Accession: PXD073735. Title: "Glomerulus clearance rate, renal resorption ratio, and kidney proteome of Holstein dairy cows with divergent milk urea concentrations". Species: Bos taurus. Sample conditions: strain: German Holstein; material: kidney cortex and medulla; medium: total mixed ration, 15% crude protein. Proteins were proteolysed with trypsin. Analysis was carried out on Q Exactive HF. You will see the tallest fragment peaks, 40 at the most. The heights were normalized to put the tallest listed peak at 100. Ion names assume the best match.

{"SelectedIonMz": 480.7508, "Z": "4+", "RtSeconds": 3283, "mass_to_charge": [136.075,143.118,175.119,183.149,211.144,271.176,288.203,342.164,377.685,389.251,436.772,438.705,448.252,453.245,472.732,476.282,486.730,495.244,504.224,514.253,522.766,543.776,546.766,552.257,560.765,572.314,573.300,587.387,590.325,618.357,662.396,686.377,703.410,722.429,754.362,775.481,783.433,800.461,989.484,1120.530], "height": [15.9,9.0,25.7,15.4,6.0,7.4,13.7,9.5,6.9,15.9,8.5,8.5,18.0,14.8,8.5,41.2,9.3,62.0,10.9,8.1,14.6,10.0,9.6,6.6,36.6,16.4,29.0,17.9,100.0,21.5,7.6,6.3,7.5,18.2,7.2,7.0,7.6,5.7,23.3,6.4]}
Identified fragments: [(175.119, "y1"), (288.203, "y2"), (389.251, "y3"), (476.282, "y4"), (590.325, "y5"), (703.410, "y6"), (800.461, "y7"), (438.705, "b7^2+"), (989.484, "b8"), (495.244, "b8^2+"), (1120.530, "b9"), (560.765, "b9^2+"), (271.176, "y2-17"), (572.314, "y5-18"), (573.300, "y5-17"), (686.377, "y6-17"), (783.433, "y7-17"), (486.730, "b8-17^2+"), (552.257, "b9-17^2+"), (183.149, "int(PL-28)"), (211.144, "int(PL)"), (136.075, "Imm-Y")]
Sequences that fit:
1. FKHENYGLMPLNSTLR, 0.99
Calculated monoisotopic mass: 1918.9724 Da; Precursor mass error: +0.9 ppm; Bond coverage: 9 of 15; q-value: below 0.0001; Residues whose order the peaks leave open: F1-G7